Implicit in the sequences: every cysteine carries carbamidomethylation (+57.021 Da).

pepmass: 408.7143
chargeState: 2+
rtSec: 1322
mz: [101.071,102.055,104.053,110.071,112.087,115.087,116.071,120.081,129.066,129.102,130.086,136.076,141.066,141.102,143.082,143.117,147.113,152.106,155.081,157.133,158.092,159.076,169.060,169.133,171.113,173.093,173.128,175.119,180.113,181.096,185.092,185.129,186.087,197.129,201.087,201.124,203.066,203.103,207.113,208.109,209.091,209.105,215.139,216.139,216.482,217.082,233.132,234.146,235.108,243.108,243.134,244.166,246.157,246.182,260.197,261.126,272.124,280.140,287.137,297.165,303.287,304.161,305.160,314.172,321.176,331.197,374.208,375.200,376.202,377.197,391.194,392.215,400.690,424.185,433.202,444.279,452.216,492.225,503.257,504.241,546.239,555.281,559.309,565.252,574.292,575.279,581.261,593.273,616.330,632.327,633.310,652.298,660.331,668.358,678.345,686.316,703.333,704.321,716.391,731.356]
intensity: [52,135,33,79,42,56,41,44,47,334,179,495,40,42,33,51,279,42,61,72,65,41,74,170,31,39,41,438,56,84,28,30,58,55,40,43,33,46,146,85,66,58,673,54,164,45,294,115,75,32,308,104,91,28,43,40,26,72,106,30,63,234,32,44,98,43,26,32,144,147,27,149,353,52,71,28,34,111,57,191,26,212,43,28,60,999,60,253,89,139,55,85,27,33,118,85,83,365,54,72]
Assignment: LEAEQAR
P(correct): 98%
Calculated monoisotopic mass: 815.4137 Da
Error: +0.4 ppm
Bond coverage: 6 of 6
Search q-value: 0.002
Species: Homo sapiens
Precursor neutral mass: 815.414 Da
Peak assignments:
m/z 175.119: y1
m/z 246.157: y2
m/z 374.208: y3
m/z 503.257: y4
m/z 574.292: y5
m/z 703.333: y6
m/z 243.134: b2
m/z 314.172: b3
m/z 158.092: y1-NH3
m/z 686.316: y6-NH3
m/z 215.139: a2
m/z 101.071: imm Q
m/z 102.055: imm E
m/z 112.087: imm R-NH3

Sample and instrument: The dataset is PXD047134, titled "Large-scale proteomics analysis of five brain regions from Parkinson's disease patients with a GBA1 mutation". The sample derives from Homo sapiens. The sample: material: brain tissue; clinical group: control. Proteins were subjected to digestion with trypsin. Peptides were fragmented with HCD and the spectra were recorded on Q Exactive HF.